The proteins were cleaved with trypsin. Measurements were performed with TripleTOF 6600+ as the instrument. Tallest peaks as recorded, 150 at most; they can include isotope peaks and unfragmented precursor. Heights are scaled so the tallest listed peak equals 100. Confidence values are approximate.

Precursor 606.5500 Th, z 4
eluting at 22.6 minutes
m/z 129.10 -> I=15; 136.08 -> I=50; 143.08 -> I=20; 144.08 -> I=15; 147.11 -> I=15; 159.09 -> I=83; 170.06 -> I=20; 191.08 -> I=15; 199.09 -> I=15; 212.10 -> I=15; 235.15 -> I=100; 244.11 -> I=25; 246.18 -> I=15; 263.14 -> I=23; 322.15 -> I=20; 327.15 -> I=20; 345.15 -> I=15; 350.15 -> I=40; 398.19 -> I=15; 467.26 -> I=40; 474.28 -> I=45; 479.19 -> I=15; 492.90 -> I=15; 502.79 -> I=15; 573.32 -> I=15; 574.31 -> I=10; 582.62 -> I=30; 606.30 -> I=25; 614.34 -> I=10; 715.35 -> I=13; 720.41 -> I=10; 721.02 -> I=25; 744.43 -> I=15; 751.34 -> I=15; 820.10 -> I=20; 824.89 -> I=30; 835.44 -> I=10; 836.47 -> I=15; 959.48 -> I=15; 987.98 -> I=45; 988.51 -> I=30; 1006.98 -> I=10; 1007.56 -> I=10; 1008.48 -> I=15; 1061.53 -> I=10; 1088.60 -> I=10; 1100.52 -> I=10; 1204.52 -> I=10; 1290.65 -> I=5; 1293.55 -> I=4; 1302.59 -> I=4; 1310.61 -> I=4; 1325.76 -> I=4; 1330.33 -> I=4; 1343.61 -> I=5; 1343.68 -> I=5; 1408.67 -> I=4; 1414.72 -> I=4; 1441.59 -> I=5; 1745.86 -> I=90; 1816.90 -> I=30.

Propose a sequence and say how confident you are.
1) VYWGTAPTGRPHC(cam)GYFVPMVK (secure, 99%)

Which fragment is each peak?
* 147.11 = y1
* 246.18 = y2
* 474.28 = y4
* 720.41 = y6
* 1100.52 = y9
* 824.89 = y14++
* 1745.86 = y15
* 582.62 = y15+++
* 1816.90 = y16
* 959.48 = y17++
* 987.98 = y18++
* 721.02 = y19+++
* 263.14 = b2
* 129.10 = y1-H2O
* 235.15 = a2
* 244.11 = internal WG
* 327.15 = internal WGT-H2O
* 345.15 = internal WGT
* 350.15 = internal YW
* 136.08 = immonium Y
* 159.09 = immonium W

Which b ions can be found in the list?
b2.

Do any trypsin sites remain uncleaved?
Missed sites: 0.

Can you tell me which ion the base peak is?
At m/z 235.15 the ion is a2, which denotes the first 2 residues (VY), charge 1+, minus CO.